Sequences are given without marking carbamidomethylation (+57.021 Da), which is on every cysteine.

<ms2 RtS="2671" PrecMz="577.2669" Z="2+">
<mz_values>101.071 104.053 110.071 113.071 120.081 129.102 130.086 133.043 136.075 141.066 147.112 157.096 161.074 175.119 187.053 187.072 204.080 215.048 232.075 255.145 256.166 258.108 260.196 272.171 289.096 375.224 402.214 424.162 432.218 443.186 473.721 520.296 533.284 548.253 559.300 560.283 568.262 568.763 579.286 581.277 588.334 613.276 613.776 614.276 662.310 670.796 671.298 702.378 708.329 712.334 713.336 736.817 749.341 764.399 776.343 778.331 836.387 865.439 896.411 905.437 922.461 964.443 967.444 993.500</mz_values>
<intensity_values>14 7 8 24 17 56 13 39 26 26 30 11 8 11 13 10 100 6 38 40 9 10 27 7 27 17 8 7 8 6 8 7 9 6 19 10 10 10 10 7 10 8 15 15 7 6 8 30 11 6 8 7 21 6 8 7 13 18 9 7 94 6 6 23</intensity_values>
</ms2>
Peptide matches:
#1 CAGYNNVDLK - 99%
PTMs: only the fixed ones
Molecular formula: C48H76N14O17S
Calculated monoisotopic mass: 1152.5234 Da
Intensity explained: 54%
Backbone bonds with an ion: 8 of 9
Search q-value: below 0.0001
Order not shown by the fragments: N6-V7
Interpreted peaks: 129.102 = y1-H2O; 130.086 = y1-NH3; 133.043 = a1; 136.075 = Imm-Y; 147.112 = y1; 204.080 = a2; 232.075 = b2; 260.196 = y2; 289.096 = b3; 375.224 = y3; 443.186 = internal NNVD; 568.262 = prec-H2O++; 568.763 = prec-H2O++ isotope; 588.334 = y5; 702.378 = y6; 865.439 = y7; 905.437 = y8-NH3; 922.461 = y8; 993.500 = y9
Looks chimeric with: GMQQEFGEAR [z=2] - 175.119 = y1; 432.218 = y4; 579.286 = y5; 708.329 = y6; 836.387 = y7; 964.443 = y8

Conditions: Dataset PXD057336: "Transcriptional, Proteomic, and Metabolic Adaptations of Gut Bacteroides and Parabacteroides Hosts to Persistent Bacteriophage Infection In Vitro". The proteins were cleaved with trypsin. Fragmentation: HCD; instrument: Orbitrap Exploris 480.